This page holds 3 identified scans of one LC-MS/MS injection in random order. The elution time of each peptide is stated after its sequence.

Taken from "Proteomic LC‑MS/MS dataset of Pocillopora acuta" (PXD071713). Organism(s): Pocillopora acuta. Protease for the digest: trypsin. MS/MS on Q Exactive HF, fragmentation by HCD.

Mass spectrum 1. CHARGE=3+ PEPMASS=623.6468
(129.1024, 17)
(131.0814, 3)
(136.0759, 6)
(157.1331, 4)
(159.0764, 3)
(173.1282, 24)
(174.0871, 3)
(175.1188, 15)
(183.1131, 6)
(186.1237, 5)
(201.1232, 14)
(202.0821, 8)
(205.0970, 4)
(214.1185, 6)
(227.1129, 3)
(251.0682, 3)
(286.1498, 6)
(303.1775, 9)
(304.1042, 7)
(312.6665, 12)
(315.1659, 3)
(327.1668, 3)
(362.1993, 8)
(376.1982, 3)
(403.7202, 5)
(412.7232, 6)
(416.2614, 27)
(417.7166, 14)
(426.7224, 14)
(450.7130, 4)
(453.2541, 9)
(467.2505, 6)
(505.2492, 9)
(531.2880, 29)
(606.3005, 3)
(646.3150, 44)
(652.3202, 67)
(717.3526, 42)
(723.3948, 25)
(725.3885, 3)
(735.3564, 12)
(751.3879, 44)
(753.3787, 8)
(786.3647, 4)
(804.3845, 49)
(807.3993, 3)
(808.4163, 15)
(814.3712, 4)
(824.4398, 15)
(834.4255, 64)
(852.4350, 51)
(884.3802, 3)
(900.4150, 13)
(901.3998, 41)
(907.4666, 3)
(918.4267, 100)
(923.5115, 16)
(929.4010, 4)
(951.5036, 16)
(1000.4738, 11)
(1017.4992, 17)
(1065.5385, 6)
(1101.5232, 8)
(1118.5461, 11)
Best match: SRGFGFVTVNSADDIQR
ID confidence: 99%
Fragment assignments: 131.0814 [int(SA-CO)], 159.0764 [int(SA)], 173.1282 [int(VT-CO)], 174.0871 [int(NS-CO)], 175.1188 [y1+], 183.1131 [int(VT-H2O)], 186.1237 [int(VN-CO)], 201.1232 [int(VT)], 202.0821 [int(NS)], 205.0970 [int(GF)], 214.1185 [int(VN)], 227.1129 [b2-NH3+], 286.1498 [y2-NH3+], 303.1775 [y2+], 315.1659 [int(TVN)], 376.1982 [b7++], 416.2614 [y3+], 417.7166 [b8-H2O++], 426.7224 [b8++], 450.7130 [y8-H2O++], 467.2505 [b9-H2O++], 505.2492 [b5+], 531.2880 [y4+], 646.3150 [y5+], 652.3202 [b6+], 717.3526 [y6+], 723.3948 [a7+], 751.3879 [b7+], 804.3845 [y7+], 824.4398 [a8+], 834.4255 [b8-H2O+], 852.4350 [b8+], 900.4150 [y8-H2O+], 901.3998 [y8-NH3+], 918.4267 [y8+], 923.5115 [a9+], 951.5036 [b9+], 1000.4738 [y9-NH3+], 1017.4992 [y9+], 1065.5385 [b10+], 1101.5232 [y10-NH3+], 1118.5461 [y10+]
Eluted at 30.5 min

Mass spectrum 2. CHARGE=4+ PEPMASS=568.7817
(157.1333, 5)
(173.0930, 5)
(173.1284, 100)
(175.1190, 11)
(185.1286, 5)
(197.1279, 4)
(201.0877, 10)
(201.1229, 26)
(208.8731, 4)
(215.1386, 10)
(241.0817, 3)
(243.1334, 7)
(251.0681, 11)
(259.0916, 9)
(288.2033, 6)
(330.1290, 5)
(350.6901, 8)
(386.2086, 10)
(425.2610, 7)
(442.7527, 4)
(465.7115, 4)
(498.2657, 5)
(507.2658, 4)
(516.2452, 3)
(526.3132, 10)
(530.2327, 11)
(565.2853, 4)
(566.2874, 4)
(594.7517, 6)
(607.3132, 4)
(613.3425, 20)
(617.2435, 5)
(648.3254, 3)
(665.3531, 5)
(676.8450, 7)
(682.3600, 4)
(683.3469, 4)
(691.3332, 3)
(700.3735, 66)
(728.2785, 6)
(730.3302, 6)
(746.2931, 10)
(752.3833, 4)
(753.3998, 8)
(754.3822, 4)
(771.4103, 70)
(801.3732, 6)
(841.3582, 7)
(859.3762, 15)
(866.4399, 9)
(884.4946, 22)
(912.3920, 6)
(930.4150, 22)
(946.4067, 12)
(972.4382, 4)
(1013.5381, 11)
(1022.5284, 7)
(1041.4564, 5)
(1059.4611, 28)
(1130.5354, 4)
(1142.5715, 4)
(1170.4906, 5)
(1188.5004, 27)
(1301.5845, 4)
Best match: SLESERDELAEELASSTHLR
ID confidence: 99%
Fragment assignments: 157.1333 [int(LA-CO)], 173.0930 [int(AE-CO)], 173.1284 [a2+], 175.1190 [y1+], 185.1286 [int(LA)], 201.0877 [int(AE)], 201.1229 [b2+], 215.1386 [int(LE-CO)], 241.0817 [int(EE-H2O)], 243.1334 [int(LE)], 259.0916 [int(EE)], 288.2033 [y2+], 330.1290 [int(AEE)], 350.6901 [y6++], 386.2086 [y7++], 425.2610 [y3+], 442.7527 [y8++], 498.2657 [y9-H2O++], 507.2658 [y9++], 526.3132 [y4+], 607.3132 [y11++], 613.3425 [y5+], 648.3254 [y17+++], 682.3600 [y6-H2O+], 683.3469 [y6-NH3+], 691.3332 [y18+++], 700.3735 [y6+], 753.3998 [y7-H2O+], 754.3822 [y7-NH3+], 771.4103 [y7+], 884.4946 [y8+], 946.4067 [b8+], 1013.5381 [y9+], 1130.5354 [b10+], 1142.5715 [y10+]
Eluted at 36.7 min

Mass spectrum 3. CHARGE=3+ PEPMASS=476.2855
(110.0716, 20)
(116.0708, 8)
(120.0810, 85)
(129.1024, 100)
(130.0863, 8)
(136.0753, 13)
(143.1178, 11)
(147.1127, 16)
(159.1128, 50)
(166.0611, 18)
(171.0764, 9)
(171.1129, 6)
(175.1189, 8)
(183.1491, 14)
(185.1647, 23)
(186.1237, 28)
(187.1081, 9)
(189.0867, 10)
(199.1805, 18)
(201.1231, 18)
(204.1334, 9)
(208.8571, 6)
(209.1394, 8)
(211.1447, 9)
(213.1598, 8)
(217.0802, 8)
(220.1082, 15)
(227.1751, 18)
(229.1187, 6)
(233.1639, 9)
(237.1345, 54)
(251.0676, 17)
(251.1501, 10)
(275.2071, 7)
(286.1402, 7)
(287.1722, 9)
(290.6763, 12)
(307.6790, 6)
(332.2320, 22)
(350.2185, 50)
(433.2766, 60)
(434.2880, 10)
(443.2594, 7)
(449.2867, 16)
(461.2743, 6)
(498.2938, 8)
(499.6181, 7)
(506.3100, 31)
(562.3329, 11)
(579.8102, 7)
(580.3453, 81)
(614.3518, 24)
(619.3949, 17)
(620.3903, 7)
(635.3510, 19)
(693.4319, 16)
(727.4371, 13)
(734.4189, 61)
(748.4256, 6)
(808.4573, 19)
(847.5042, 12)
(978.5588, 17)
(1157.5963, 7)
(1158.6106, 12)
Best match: VHLVGLDIFTGKK
ID confidence: 99%
Fragment assignments: 110.0716 [H immonium], 120.0810 [F immonium], 129.1024 [y1-H2O+], 130.0863 [y1-NH3+], 143.1178 [int(GL-CO)], 147.1127 [y1+], 171.1129 [int(GL)], 185.1647 [int(LV-CO)], 186.1237 [int(GK)], 201.1231 [int(LD-CO)], 209.1394 [a2+], 213.1598 [int(LV)], 229.1187 [int(LD)], 237.1345 [b2+], 251.1501 [int(HL)], 275.2071 [y2+], 286.1402 [int(GLD)], 287.1722 [int(TGK)], 290.6763 [y5++], 332.2320 [y3+], 350.2185 [b3+], 433.2766 [y4+], 443.2594 [y12+++], 449.2867 [b4+], 461.2743 [y8++], 506.3100 [b5+], 562.3329 [y5-H2O+], 580.3453 [y5+], 619.3949 [b6+], 693.4319 [y6+], 734.4189 [b7+], 808.4573 [y7+], 847.5042 [b8+], 978.5588 [y9+]
Eluted at 35.5 min